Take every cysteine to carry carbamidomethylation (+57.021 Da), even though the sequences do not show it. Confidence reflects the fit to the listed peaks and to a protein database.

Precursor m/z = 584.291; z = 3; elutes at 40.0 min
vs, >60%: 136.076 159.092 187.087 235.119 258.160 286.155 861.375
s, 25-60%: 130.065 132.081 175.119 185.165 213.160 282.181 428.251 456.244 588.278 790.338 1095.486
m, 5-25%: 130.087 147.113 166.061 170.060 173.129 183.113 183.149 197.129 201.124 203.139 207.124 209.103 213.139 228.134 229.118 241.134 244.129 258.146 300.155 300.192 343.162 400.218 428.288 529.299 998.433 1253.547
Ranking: {"VWVISAPHASDSYYR": 0.98}
PTMs: none | Monoisotopic mass: 1749.8475 Da | Backbone bonds with an ion: 8 of 14 | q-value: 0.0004 | Precursor neutral mass: 1749.851 Da | Order taken from the database: V1-W2, V3-I4, S5-A6, S10-D11, S12-Y14
Fragment ions: 286.16 = b2, 258.16 = a2, 159.09 = Imm-W, 136.08 = Imm-Y, 235.12 = int. PH, 861.38 = y7, 175.12 = y1, 1095.49 = y9, 185.17 = int. VI-CO, 588.28 = y4, 790.34 = y6, 213.16 = int. VI, 282.18 = int. VIS-H2O, 998.43 = y8, 207.12 = int. PH-CO, 1253.55 = y11, 209.10 = int. HA, 201.12 = int. IS, 300.19 = int. VIS, 183.11 = int. IS-H2O, 173.13 = int. IS-CO

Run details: The sample under study is from Equus caballus. Experimental condition: material: synovial fluid; health: osteoarthritis; extract: ProteoMiner low-abundance protein enrichment, on-bead tryptic digest. Peptides were generated by digestion with trypsin. Measured on Q Exactive.